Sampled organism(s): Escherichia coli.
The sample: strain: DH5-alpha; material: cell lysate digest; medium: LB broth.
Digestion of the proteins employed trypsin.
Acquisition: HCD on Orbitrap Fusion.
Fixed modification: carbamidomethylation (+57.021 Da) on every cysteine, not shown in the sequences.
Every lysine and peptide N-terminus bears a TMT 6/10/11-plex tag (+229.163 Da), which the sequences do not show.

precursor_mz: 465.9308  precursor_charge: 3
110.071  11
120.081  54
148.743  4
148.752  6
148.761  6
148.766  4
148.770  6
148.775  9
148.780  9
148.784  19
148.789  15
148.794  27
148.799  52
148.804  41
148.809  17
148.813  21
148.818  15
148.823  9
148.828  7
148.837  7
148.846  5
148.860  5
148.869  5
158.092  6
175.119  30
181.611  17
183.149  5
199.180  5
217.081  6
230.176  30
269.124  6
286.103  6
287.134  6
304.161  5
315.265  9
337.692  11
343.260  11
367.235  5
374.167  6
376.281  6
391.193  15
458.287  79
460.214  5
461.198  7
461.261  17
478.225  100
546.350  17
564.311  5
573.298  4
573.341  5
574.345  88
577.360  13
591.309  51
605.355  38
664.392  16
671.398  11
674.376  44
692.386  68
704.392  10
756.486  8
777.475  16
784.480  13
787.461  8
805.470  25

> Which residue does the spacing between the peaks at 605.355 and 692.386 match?
For a gap of 87.031, the match is serine (S), with residue mass 87.032.

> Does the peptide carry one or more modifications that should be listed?
The answer is no.

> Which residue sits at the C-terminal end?
Arginine (R).

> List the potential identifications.
IDFSLISSER, secure, 99%

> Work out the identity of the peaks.
imm(F) at 120.081, y1-NH3+ at 158.092, y1+ at 175.119, SE internal at 217.081, y2-NH3+ at 287.134, y2+ at 304.161, y3-NH3+ at 374.167, y3+ at 391.193, y4-H2O+ at 460.214, y4-NH3+ at 461.198, y4+ at 478.225, y5-H2O+ at 573.298, a3+ at 577.360, y5+ at 591.309, b3+ at 605.355, b4-H2O+ at 674.376, b4+ at 692.386, y6+ at 704.392, a5+ at 777.475, b5-H2O+ at 787.461, b5+ at 805.470

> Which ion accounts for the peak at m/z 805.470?
Assignment for m/z 805.470: b5+, i.e. the first 5 residues (IDFSL), charge 1+.

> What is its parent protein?
Ribonuclease R (rnr, P21499), residues 720 to 729.